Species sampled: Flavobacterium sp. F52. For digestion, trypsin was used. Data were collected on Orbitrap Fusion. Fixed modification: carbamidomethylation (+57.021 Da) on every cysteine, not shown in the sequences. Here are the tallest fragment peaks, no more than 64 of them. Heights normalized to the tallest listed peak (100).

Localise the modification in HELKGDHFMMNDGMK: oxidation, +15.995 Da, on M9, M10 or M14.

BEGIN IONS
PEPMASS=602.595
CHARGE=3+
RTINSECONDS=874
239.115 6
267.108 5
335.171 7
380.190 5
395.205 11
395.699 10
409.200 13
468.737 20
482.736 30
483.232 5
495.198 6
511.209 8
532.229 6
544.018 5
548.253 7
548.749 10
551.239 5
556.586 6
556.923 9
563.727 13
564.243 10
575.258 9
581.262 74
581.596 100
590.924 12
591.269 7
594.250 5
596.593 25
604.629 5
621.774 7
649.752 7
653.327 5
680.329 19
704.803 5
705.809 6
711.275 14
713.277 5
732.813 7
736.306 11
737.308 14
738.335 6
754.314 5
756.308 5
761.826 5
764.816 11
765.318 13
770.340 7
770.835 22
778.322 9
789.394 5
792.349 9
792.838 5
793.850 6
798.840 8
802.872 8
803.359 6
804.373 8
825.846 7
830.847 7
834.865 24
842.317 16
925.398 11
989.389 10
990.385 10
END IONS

Site assignment: M10 (HELKGDHFMM[+15.9949]NDGMK). The assignment to M10 agrees with b9++ at 548.253 and y6 at 711.275, while the assignment to M9 does not. Ion evidence (y5 at 564.243, b12++ at 736.306 and b13++ at 764.816) fits M10, not M14.

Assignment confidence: near certain
Fragment assignments:
239.115	a2
267.108	b2
335.171	y3
380.190	b3
409.200	b7++
482.736	b8++
495.198	y8++
548.253	b9++
563.727	y9++
564.243	y5
581.262	p-CH4SO+++
581.596	p-CH4SO+++ isotope
596.593	p-H2O+++
621.774	b10++
649.752	y11++
680.329	b6
704.803	y12-H2O++
711.275	y6
736.306	b12++
738.335	y13-CH4SO++
756.308	b13-NH3++
761.826	y13-NH3++
764.816	b13++
765.318	b13++ isotope
770.340	y13++
778.322	y7-CH4SO
825.846	y14-H2O++
834.865	y14++
842.317	y7
989.389	y8
990.385	y8 isotope